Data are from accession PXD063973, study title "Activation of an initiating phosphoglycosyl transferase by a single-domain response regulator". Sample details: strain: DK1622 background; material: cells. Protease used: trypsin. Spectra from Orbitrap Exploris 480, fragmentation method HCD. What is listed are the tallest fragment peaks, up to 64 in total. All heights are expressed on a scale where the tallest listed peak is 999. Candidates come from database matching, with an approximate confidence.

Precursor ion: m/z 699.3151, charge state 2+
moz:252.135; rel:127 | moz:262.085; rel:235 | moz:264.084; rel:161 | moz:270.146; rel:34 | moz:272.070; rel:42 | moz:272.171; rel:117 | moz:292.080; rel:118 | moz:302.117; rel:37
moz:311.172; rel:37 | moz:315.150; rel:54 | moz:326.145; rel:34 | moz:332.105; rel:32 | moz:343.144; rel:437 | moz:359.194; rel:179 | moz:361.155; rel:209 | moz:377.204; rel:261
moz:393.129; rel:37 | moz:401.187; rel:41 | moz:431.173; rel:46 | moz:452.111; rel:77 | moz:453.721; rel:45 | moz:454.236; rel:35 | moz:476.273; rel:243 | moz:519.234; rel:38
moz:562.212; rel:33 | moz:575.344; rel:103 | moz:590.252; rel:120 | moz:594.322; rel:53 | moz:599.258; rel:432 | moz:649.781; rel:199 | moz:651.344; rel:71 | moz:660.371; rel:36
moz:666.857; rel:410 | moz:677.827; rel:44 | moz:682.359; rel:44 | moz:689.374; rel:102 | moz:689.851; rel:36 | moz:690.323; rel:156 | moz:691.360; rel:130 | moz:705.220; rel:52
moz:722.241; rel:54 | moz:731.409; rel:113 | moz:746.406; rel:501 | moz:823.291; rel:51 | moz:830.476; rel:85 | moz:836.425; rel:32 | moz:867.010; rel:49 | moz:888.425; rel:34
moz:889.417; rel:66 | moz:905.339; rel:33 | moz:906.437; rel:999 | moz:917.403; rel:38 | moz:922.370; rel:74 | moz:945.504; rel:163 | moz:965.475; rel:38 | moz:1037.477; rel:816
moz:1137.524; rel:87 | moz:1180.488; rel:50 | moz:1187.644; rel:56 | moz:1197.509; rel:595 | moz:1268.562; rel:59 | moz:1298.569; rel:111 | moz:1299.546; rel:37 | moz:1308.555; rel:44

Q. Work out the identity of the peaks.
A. 262.085 = internal TC[Carbamidomethyl]; 264.084 = internal C[Carbamidomethyl]M-CO; 292.080 = internal C[Carbamidomethyl]M; 332.105 = internal C[Carbamidomethyl]GN; 343.144 = b3-H2O; 359.194 = y3-H2O; 361.155 = b3; 377.204 = y3; 393.129 = internal TC[Carbamidomethyl]M; 431.173 = internal C[Carbamidomethyl]GNV; 452.111 = internal C[Carbamidomethyl]MC[Carbamidomethyl]; 453.721 = y8++; 476.273 = y4; 575.344 = y5; 590.252 = y10-H2O++; 599.258 = y10++; 649.781 = y11++; 746.406 = y7; 823.291 = b7; 888.425 = y8-H2O; 889.417 = y8-NH3; 905.339 = b8-NH3; 906.437 = y8; 1037.477 = y9; 1180.488 = y10-NH3; 1197.509 = y10

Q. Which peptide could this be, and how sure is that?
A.
  VTC[Carbamidomethyl]MC[Carbamidomethyl]GNVVETK	99%

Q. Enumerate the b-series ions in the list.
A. b3 and b7.

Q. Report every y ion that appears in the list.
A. y3, y4, y5, y7, y8, y9, y10 and y11.

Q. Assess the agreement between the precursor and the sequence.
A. Calculation gives m/z 699.3147, hence an error of +0.5 ppm.

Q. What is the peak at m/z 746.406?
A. You are looking at y7 at m/z 746.406, which corresponds to the last 7 residues (GNVVETK), charge 1+.